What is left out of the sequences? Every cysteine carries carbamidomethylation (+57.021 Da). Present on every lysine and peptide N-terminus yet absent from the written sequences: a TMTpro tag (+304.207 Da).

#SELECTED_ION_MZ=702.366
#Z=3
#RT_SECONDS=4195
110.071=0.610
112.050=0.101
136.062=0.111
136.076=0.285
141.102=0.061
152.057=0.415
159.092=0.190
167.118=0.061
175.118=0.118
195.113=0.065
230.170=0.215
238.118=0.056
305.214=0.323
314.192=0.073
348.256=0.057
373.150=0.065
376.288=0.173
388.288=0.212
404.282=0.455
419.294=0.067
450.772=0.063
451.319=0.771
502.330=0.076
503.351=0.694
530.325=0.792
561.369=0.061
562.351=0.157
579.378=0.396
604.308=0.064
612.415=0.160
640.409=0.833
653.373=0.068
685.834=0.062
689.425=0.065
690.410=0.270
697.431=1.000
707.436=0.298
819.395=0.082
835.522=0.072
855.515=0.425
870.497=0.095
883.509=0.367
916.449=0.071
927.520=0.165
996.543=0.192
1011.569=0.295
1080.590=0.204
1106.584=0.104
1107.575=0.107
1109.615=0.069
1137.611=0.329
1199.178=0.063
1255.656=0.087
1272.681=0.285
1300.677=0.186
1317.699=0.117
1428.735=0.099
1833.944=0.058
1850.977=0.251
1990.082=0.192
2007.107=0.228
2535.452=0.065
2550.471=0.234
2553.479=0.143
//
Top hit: VVHGWQS[Phospho]GYQQK
Reliability: high, 99%
PTMs: phosphorylation on S7
Explained intensity: 64%
Backbone bonds with an ion: 11 of 11
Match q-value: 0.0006
Protein's organism: Rattus norvegicus
Annotated peaks: 451.319 y1 | 579.378 y2 | 707.436 y3 | 870.497 y4 | 927.520 y5 | 404.282 b1 | 503.351 b2 | 640.409 b3 | 697.431 b4 | 883.509 b5 | 1011.569 b6 | 561.369 y2-H2O | 562.351 y2-NH3 | 689.425 y3-H2O | 690.410 y3-NH3 | 996.543 y6-H3PO4 | 1080.590 b7-H3PO4 | 1137.611 b8-H3PO4 | 1300.677 b9-H3PO4 | 1428.735 b10-H3PO4 | 376.288 a1 | 612.415 a3 | 855.515 a5 | 110.071 imm H | 136.076 imm Y | 159.092 imm W | 305.214 cleaved tag

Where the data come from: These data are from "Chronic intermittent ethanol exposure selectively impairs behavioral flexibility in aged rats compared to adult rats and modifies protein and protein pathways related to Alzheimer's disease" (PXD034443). Sample from Rattus norvegicus. Sample conditions: material: hippocampus; time: young adult (8 weeks old at start); extract: phosphopeptide enrichment; tmt mix: ethanol gavage and water gavage rats; fraction: 10. Proteins were digested with trypsin. Recorded on Q Exactive HF.